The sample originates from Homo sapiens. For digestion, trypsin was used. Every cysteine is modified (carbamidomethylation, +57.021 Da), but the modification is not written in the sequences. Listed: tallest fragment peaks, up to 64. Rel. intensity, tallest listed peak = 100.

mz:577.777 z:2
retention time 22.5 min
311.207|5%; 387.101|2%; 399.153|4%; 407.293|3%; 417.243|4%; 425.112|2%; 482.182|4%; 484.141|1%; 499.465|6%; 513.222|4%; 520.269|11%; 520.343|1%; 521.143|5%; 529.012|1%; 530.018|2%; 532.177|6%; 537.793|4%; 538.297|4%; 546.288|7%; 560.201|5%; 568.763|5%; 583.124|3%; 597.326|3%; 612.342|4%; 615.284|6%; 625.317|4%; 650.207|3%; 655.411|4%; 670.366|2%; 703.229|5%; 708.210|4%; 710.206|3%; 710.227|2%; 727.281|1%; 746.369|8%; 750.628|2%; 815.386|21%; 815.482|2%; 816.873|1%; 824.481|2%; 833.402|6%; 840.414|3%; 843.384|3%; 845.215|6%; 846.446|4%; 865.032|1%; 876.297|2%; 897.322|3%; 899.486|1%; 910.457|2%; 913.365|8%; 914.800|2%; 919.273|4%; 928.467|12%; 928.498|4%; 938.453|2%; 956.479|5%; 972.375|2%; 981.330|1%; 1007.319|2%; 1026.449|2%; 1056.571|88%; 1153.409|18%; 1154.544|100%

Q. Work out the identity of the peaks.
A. 311.207: b(3)-H3PO4, 417.243: y(3), 546.288: y(4), 746.369: y(6), 815.386: y(7)-H3PO4, 913.365: y(7), 928.467: y(8)-H3PO4, 1026.449: y(8), 1154.544: prec

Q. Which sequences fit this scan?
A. KLS[Phospho]AEELER (firm)

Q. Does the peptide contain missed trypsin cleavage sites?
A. 1 altogether: after K1.